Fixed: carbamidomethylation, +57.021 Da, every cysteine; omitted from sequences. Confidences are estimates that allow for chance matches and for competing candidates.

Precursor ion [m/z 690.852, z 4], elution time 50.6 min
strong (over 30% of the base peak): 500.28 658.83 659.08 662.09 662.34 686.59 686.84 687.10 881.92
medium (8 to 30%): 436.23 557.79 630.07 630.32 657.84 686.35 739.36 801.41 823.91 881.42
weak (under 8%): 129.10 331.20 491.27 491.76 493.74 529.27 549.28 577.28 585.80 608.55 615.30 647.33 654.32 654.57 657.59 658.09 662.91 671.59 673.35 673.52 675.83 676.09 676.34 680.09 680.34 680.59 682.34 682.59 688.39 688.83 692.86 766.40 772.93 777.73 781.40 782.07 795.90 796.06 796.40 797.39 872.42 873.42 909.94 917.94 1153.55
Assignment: DSRAVIRENELTFDDGANRGGRPSK
Match probability: 90%
Molecular formula: C113H186N40O41
Matched intensity: 64%
Backbone bonds with an ion: 12 of 24
Taxon: Trichoplusia ni
Order taken from the database: S2-R3, I6-E10, A17-R22, P23-K25
Ions assigned: 662.34 y24^4+ isotope, 662.09 y24^4+, 500.28 y10^2+, 686.84 parent-17^4+ isotope, 687.10 parent-17^4+ 2nd isotope, 881.92 b15^2+ isotope, 686.59 parent-17^4+, 823.91 b14^2+, 881.42 b15^2+, 557.79 y11^2+, 801.41 y22^3+, 739.36 y14^2+, 686.35 parent-18^4+, 796.40 y15^2+ isotope, 766.40 b13^2+, 795.90 y15^2+, 585.80 b10^2+, 491.76 y10-17^2+, 688.83 y13^2+, 129.10 y1-18, 331.20 y3, 491.27 y10-18^2+, 549.28 y11-17^2+, 577.28 b10-17^2+, 615.30 y12^2+, 777.73 y21^3+, 529.27 b5, 909.94 b16^2+, 1153.55 b10-17, 872.42 b15-18^2+, 692.86 b12^2+

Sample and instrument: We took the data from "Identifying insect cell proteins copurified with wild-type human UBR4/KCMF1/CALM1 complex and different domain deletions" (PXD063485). The origin of the sample is Trichoplusia ni. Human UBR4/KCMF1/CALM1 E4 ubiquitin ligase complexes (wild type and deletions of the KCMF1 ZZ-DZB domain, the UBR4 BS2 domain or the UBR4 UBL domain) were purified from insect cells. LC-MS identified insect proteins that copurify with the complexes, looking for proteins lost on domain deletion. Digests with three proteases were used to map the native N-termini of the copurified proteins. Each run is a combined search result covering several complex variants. Experimental condition: strain: High Five cells; material: purified recombinant human UBR4/KCMF1/CALM1 complex with copurified insect proteins; extract: HisTrap affinity and size-exclusion purification. Proteolytic enzyme: trypsin. The peptide ions were fragmented by HCD; the mass spectrometer was Orbitrap Exploris 480.